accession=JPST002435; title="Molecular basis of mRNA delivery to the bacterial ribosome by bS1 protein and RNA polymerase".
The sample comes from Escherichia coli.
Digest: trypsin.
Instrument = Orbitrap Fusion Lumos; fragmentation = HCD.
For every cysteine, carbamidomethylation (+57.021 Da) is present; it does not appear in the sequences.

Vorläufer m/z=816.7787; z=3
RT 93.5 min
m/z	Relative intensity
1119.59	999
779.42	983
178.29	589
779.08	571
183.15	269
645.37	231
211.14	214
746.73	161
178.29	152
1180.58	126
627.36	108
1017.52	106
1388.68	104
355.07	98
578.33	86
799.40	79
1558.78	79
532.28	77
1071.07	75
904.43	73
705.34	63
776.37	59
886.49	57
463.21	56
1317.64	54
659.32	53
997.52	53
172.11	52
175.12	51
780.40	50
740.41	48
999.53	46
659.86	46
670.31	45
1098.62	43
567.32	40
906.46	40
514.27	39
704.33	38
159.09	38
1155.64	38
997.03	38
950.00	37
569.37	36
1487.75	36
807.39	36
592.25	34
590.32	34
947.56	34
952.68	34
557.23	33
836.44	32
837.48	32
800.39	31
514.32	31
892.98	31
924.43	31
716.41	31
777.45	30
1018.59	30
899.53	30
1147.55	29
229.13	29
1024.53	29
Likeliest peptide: LPPE[+14.0157]VNLIAVAHYLQALECQR [0.90]
PTMs: methylation on E4; Chemical formula: C110H178N30O31S; Calculated mass: 2447.2995 Da; Error: +6.0 ppm; Matched intensity: 64%; Backbone bonds with an ion: 19 of 20; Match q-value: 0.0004; From protein: Hydrogenase-2 large chain (hybC, P0ACE1); Organism: Escherichia coli; Observed mass: 2447.314 Da; Residues the ladder does not order: C19-Q20
Fragment assignments:
175.12 y1 +R
463.21 y3 +CQ
592.25 y4 +E
705.34 y5 +L
776.37 y6 +A
904.43 y7 +Q
1017.52 y8 +L
1180.58 y9 +Y
1317.64 y10 +H
659.32 y10++
1388.68 y11 +A
1487.75 y12 +V
1558.78 y13 +A
836.44 y14++ +I
892.98 y15++ +L
950.00 y16++ +N
999.53 y17++ +V
1071.07 y18++ +E[+14.0157]
1119.59 y19++ +P
746.73 y19+++
779.08 y20+++ +P
211.14 b2 +LP
777.45 b7
716.41 b13++
183.15 a2
567.32 internal PE[+14.0157]VNL
779.42 y20+++ iso1